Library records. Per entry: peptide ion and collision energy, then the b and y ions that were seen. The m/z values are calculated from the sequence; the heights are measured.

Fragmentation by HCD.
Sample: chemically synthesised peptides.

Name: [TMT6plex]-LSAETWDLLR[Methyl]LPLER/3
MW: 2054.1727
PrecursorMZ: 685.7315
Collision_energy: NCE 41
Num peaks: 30
175.119 100 y1
257.653 2 y4++
304.162 6 y2
343.254 27 b1
399.253 1 y6++
417.246 4 y3
430.286 19 b2
455.795 4 y7++
501.323 22 b3
512.337 67 y8++
514.298 52 y4
569.851 3 y9++
627.382 34 y5
630.366 46 b4
662.890 2 y10++
713.414 16 y11++
714.906 9 b10++
731.414 37 b5
771.448 3 b11++
777.936 1 y12++
813.454 3 y13++
819.974 2 b12++
856.970 10 y14++
876.516 3 b13++
917.493 3 b6
941.038 8 b14++
1023.667 1 y8
1032.520 36 b7
1145.604 6 b8
1258.688 2 b9

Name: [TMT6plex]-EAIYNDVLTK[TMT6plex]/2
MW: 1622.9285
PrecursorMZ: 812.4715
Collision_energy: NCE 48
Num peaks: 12
359.213 100 b1
376.276 25 y1
430.250 97 b2
477.323 22 y2
543.334 33 b3
590.407 10 y3
689.476 5 y4
706.397 7 b4
804.503 1 y5
820.440 4 b5
935.467 22 b6
1034.536 2 b7

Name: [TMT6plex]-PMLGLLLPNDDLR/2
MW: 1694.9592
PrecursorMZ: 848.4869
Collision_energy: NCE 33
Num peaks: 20
175.119 14 y1
288.203 100 y2
403.230 21 y3
458.263 18 b2
518.257 2 y4
571.348 16 b3
628.369 11 b4
729.353 17 y6
741.453 18 b5
842.437 9 y7
854.537 27 b6
955.521 7 y8
967.621 30 b7
1068.605 3 y9
1125.626 11 y10
1238.710 4 y11
1293.744 3 b10
1369.751 1 y12
1408.771 10 b11
1521.855 2 b12

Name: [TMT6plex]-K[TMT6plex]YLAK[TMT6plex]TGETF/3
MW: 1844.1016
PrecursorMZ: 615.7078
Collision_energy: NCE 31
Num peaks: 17
166.086 40 y1
267.134 30 y2
294.218 40 b1++
375.749 47 b2++
432.291 97 b3++
467.810 43 b4++
646.439 55 b5++
696.963 20 b6++
725.473 30 b7++
789.995 97 b8++
840.519 25 b9++
863.576 15 b3
911.504 35 y6
934.613 12 b4
982.541 100 y7
1095.625 40 y8
1258.688 40 y9

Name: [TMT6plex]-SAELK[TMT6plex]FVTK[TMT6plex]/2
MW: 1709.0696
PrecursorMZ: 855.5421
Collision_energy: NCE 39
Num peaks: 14
317.202 32 b1
376.276 64 y1
388.239 29 b2
477.323 65 y2
517.282 100 b3
567.850 13 b6++
576.392 34 y3
630.366 40 b4
723.460 43 y4
987.624 74 b5
1080.718 22 y5
1134.692 45 b6
1233.761 32 b7
1334.808 11 b8

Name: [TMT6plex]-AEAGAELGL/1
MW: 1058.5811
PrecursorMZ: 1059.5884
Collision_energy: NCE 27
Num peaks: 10
301.207 13 b1
430.250 34 b2
501.287 32 b3
558.308 19 b4
629.346 40 b5
630.346 2 y7
758.388 100 b6
759.388 4 y8
871.472 93 b7
928.494 35 b8

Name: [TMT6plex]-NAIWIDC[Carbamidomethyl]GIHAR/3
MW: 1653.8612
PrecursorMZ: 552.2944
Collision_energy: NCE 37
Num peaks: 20
175.119 13 y1
192.111 5 y3++
246.156 9 y2
248.653 1 y4++
277.164 2 y5++
344.213 10 b1
357.179 7 y6++
383.215 17 y3
414.693 3 y7++
415.250 54 b2
496.299 8 y4
528.334 100 b3
553.320 22 y5
713.351 37 y6
714.414 41 b4
827.498 4 b5
828.378 55 y7
941.462 17 y8
1127.542 5 y9
1159.577 2 b8

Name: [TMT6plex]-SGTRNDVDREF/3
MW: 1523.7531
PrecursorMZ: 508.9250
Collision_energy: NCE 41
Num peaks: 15
166.086 30 y1
316.190 24 b4++
317.202 13 b1
373.211 9 b5++
374.224 32 b2
430.725 100 b6++
451.230 40 y3
475.271 29 b3
480.259 11 b7++
537.773 66 b8++
566.257 28 y4
604.786 4 y10++
665.325 38 y5
780.352 13 y6
894.395 14 y7